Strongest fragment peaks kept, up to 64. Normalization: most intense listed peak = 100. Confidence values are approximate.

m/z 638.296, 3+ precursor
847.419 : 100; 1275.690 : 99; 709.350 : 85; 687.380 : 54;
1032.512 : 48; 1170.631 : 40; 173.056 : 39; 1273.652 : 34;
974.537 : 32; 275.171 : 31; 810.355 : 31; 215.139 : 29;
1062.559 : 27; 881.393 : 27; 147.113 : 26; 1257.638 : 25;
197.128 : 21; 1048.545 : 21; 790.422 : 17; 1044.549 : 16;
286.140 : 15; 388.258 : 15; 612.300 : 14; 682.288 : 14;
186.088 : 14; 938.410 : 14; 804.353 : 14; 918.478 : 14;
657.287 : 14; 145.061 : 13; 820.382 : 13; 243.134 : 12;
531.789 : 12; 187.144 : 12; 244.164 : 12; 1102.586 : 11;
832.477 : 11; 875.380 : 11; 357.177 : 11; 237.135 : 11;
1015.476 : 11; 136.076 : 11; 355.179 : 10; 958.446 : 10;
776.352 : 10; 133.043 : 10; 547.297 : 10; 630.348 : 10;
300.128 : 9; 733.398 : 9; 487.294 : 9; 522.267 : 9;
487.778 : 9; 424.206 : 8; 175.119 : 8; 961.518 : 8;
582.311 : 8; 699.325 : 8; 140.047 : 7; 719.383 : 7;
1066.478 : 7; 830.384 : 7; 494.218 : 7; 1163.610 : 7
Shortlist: {"C(+57.02)PHVYFASNQPSYQSK": "99%"}
Mods: carbamidomethylation on C1; Formula: C85H121N23O26S; Theoretical neutral mass: 1911.8574 Da; Explained intensity: 18%; Bonds covered: 7 of 15; Observed mass: 1911.866 Da; Residues whose order the peaks leave open: C1-V4, S8-Q10, S12-S15
Annotation: a1 at 133.043; imm Y at 136.076; y1 at 147.113; y6++ at 355.179; b4 at 494.218; y5 at 612.300; b5 at 657.287; y6 at 709.350; a6 at 776.352; b6 at 804.353; y7-NH3 at 820.382; b7 at 875.380

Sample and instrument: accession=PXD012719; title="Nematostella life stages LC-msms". The sample analysed here came from Nematostella vectensis. Enzyme used for proteolysis: trypsin. Instrument: Q Exactive. Note that fragments of known charge are reported as if singly charged.